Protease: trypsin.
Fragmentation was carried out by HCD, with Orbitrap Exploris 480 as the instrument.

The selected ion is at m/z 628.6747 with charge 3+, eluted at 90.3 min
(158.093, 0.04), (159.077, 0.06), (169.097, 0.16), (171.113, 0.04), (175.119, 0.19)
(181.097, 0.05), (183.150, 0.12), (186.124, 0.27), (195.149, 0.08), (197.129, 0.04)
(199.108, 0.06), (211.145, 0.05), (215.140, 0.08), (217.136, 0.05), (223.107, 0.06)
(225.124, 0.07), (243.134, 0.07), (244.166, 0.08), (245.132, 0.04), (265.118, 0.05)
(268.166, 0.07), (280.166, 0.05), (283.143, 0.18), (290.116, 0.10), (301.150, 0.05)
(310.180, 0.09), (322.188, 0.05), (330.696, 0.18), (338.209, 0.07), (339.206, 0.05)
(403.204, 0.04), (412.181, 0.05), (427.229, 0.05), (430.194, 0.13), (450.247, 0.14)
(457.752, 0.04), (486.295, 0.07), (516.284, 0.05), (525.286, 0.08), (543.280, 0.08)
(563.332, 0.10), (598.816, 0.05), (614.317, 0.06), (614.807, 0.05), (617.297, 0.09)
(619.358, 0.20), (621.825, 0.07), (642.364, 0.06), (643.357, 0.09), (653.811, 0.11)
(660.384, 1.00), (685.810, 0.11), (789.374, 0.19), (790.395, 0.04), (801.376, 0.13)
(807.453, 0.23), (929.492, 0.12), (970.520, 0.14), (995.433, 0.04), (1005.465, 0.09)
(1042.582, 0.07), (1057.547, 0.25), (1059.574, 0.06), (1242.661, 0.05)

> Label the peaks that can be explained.
ion	m/z
y1 +R	175.119
y2 +F	322.188
y3 +Q	450.247
y4 +I	563.332
y5 +P	660.384
y5(2+)	330.696
y6 +F	807.453
y7 +Y	970.520
y8 +S	1057.547
y9 +K[Carbamidomethyl]	1242.661
b3 +DGK	301.150
b4 +E	430.194
b5 +I	543.280
b8(2+) +VK[Carbamidomethyl]S	457.752
y1-NH3	158.093
y5-NH3	643.357
b3-H2O	283.143
b4-H2O	412.181
internal PI-CO	183.150
internal GK	186.124
internal PI	211.145
internal EI-CO	215.140
internal EI-H2O	225.124
internal EI	243.134
internal PIQ	339.206

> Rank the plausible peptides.
DGKEIVK[Carbamidomethyl]SYFPIQFR
ID confidence: probable, 90%

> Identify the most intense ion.
m/z 660.384 is y5: the last 5 residues (PIQFR), charge 1+.

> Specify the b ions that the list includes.
b3, b4, b5 and b8.

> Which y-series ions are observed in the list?
y1, y2, y3, y4, y5, y6, y7, y8 and y9.

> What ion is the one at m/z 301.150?
m/z 301.150 = b3; the first 3 residues (DGK), charge 1+.